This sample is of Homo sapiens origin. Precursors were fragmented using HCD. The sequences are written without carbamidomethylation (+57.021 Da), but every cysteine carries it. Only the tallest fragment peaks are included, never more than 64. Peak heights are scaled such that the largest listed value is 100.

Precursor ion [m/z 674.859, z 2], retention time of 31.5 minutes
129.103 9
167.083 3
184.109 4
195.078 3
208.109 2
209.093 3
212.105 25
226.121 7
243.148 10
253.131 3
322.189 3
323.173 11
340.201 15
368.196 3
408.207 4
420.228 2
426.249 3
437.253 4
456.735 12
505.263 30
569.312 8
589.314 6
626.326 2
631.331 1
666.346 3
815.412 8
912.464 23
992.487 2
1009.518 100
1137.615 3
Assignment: PNKPPPEYPGPR
Est. probability: 0.99
Chemical formula: C62H93N17O17
Backbone bonds with an ion: 7 of 11
Source protein: Tyrosine-protein phosphatase non-receptor type 14 (PTPN14, Q15678)
Protein positions: 745-756
Matched peaks: a2 = 184.109; b2-NH3 = 195.078; b2 = 212.105; int(NK) = 243.148; b3-H2O = 322.189; b3-NH3 = 323.173; b3 = 340.201; y7++ = 408.207; b4-NH3 = 420.228; y4 = 426.249; b4 = 437.253; y8++ = 456.735; y9++ = 505.263; y10++ = 569.312; y5 = 589.314; y11++ = 626.326; p-NH3++ = 666.346; y7 = 815.412; y8 = 912.464; y9-NH3 = 992.487; y9 = 1009.518; y10 = 1137.615